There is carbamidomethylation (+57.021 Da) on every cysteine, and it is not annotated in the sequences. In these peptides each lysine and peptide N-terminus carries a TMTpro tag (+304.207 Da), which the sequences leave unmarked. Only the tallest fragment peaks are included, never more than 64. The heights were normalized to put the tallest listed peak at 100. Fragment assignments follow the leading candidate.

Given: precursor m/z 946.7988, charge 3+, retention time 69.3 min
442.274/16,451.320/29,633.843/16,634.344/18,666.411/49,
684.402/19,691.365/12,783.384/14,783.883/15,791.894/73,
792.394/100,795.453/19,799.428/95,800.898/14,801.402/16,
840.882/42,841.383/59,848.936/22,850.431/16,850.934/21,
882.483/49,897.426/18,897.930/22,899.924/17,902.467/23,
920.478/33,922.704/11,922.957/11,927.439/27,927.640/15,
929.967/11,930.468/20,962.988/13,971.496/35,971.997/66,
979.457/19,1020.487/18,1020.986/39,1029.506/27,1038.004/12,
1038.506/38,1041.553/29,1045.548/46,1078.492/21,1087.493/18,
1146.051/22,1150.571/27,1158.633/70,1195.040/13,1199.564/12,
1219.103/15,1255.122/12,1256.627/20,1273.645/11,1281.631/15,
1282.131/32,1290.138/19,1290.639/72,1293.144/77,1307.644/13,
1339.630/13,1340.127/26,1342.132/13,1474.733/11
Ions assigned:
m/z 451.320: y1
m/z 666.411: y3
m/z 795.453: y4
m/z 882.483: y5
m/z 1045.548: y6
m/z 1158.633: y7
m/z 1474.733: y10
m/z 1020.487: y14 2+
m/z 442.274: b1
m/z 684.402: b3
m/z 799.428: b4
m/z 1041.553: b6
m/z 840.882: b11 2+
m/z 897.426: b12 2+
m/z 1256.627: y8-NH3
m/z 850.431: y12-H3PO4 2+
m/z 971.496: y14-H3PO4 2+
m/z 633.843: b8-H3PO4 2+
m/z 791.894: b11-H3PO4 2+
m/z 929.967: b13-H3PO4 2+
m/z 1038.004: b15-H3PO4 2+
m/z 634.344: b8-H3PO4 2+ isotope
m/z 792.394: b11-H3PO4 2+ isotope
m/z 841.383: b11 2+ isotope
m/z 850.934: y12-H3PO4 2+ isotope
m/z 897.930: b12 2+ isotope
m/z 930.468: b13-H3PO4 2+ isotope
m/z 971.997: y14-H3PO4 2+ isotope
m/z 1020.986: y14 2+ isotope
Likeliest peptide: HLEDLERS(+79.97)NSDIYSESQK
Chance of being right: 98%
Chemical formula: C105[13C]14H191N28[15N]4O45P
Mass error: +0.6 ppm
Share of listed intensity explained: 58%
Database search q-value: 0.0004
Protein match: Glideosome-associated protein 45 (GAP45, Q8I5I8)
Residues: 94-111
Organism: Plasmodium falciparum
Observed mass: 2837.375 Da
Order not shown by the fragments: L2-E3, L5-E6, R7-S8, N9-D11, S16-Q17

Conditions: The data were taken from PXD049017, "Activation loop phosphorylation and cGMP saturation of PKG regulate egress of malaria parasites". Sampled organism(s): Plasmodium falciparum 3D7. Experimental condition: strain: 3D7; material: schizonts; treatment: compound 2 for 2 h then washout for 15 min; extract: phosphopeptides (SMOAC TiO2 and Fe-NTA), high pH reversed-phase fraction; tmt mix: PKG-GFP control, pkg T695A and pkg T695E lines (rapamycin treated), 3 biological x 2 technical replicates; fraction: 4. The digesting enzyme was trypsin. For these measurements the instrument was Orbitrap Eclipse and fragmentation was done by CID.